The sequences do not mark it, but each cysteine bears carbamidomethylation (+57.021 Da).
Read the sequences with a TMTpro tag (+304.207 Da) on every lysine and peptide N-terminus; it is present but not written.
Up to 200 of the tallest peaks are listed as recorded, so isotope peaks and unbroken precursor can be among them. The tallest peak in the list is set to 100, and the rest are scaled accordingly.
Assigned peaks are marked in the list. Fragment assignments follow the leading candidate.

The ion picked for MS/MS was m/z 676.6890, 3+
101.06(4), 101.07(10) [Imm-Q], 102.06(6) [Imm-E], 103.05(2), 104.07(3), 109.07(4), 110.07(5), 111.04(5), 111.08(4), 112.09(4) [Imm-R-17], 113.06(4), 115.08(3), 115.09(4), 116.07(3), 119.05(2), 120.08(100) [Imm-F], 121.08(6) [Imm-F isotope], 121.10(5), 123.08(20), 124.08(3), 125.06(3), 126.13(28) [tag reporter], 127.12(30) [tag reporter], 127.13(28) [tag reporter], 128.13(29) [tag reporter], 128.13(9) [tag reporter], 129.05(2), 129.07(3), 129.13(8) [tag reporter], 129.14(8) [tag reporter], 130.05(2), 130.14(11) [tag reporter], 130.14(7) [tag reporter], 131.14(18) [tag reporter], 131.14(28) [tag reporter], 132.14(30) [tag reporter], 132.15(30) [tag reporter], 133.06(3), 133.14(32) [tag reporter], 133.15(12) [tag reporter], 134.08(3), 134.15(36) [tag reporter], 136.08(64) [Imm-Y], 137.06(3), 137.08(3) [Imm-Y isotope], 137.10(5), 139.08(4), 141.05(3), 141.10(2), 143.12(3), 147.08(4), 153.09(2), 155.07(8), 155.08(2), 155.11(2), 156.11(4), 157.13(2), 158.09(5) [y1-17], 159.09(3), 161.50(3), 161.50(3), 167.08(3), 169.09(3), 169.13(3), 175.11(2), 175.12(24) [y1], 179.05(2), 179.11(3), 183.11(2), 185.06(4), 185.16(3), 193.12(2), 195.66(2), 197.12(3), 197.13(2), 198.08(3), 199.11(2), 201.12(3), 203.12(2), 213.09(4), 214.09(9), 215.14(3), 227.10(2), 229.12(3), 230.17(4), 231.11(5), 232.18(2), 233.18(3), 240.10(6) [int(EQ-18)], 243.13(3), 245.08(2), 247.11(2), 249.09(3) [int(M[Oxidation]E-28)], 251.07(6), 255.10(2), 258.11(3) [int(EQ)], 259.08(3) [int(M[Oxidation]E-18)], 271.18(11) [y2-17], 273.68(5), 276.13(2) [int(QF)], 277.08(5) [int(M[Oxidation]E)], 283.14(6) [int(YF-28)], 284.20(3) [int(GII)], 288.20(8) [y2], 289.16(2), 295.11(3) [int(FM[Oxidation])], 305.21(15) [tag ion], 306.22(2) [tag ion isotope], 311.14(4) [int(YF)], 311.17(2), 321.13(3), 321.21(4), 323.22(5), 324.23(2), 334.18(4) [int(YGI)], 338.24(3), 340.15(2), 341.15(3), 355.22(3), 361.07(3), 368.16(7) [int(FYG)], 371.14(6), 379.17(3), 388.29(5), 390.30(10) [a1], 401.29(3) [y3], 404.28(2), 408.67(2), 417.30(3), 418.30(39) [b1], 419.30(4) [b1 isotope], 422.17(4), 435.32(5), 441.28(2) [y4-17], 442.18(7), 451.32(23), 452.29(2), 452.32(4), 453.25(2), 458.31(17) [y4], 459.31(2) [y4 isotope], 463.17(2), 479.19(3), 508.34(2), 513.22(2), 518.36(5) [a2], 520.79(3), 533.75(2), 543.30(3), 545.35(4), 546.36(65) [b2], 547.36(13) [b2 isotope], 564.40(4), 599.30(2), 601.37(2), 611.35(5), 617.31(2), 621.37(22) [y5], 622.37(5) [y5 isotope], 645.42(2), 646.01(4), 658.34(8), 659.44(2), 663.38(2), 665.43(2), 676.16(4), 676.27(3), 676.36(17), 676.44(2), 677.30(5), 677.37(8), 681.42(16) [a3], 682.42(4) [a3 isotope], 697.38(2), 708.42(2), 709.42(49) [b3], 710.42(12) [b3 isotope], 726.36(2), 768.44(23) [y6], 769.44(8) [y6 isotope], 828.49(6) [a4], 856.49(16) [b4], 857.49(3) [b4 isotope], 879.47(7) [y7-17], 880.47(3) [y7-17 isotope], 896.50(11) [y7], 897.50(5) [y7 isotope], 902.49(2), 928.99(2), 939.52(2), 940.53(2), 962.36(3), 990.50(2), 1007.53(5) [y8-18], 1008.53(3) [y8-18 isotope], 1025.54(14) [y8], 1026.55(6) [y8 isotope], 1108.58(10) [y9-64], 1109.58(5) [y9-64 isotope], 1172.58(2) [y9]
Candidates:
1. LQYFM[Oxidation]EQFYGIIR (very high, 99%)
Calculated mass: 2027.0511 Da
Error: -2.9 ppm
From protein: DNA-dependent protein kinase catalytic subunit (PRKDC, P78527)
Organism: Homo sapiens

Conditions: The biological source of the sample is Homo sapiens. Conditions of this sample: strain: HEK293; material: cells; fraction: 2. The protease used was trypsin. Precursors were fragmented using HCD; instrument: Q Exactive.